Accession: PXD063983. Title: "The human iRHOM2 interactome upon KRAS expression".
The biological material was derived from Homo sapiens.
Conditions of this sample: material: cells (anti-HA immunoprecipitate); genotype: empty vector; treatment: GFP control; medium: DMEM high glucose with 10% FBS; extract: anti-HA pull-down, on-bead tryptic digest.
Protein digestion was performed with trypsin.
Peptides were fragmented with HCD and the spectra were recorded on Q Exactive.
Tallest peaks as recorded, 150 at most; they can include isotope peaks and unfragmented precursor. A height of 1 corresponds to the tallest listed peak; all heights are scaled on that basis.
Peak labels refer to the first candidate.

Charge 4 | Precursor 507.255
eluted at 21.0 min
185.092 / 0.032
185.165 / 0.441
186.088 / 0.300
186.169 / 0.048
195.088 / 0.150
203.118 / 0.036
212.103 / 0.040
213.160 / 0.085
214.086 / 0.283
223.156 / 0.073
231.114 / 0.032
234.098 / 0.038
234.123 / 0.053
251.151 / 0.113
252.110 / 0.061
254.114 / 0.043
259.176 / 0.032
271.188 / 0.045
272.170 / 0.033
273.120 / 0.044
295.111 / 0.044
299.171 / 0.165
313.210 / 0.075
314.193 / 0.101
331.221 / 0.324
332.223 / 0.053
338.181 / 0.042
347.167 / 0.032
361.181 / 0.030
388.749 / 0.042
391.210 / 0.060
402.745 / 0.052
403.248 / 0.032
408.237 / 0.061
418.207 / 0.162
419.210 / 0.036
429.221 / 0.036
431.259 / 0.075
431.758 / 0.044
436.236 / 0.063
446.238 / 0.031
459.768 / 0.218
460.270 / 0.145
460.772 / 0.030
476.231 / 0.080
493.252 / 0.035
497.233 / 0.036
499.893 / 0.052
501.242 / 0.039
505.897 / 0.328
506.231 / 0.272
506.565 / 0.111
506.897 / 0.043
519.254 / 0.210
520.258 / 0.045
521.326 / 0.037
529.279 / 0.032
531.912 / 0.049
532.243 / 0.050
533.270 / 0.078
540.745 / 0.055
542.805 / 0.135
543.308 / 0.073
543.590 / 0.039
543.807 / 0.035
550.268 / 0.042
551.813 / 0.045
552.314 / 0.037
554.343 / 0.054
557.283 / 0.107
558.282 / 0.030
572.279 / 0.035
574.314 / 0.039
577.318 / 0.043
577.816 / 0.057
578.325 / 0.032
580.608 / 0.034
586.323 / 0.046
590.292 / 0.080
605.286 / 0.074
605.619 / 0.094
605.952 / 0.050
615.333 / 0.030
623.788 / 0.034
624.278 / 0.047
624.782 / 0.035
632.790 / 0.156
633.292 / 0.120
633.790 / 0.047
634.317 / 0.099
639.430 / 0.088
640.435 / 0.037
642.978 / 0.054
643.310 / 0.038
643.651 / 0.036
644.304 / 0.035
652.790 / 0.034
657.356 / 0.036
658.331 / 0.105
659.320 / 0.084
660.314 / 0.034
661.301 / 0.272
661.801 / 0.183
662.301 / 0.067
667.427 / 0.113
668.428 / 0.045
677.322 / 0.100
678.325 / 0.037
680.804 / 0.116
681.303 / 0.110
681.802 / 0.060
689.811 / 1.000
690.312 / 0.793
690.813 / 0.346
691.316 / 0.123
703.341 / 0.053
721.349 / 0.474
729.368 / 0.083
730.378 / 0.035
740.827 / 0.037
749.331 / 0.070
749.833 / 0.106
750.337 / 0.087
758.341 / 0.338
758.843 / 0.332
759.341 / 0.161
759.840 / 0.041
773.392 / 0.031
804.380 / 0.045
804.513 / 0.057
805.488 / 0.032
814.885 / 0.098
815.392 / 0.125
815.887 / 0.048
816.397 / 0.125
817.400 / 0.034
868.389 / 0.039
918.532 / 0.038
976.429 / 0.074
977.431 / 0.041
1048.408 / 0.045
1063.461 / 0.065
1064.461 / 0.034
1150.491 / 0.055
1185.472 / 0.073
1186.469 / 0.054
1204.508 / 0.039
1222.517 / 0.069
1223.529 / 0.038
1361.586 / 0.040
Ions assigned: none
Suggested sequence: none found
Precursor neutral mass: 2024.991 Da
Several fragments fit a peptide of similar m/z: FM[+15.9949]STSVGDR, charge 2, m/z 508.23; its peaks: b2 295.111, y3 347.167, y4 446.238, y5 533.270, y6 634.317, y7 721.349, y8 868.389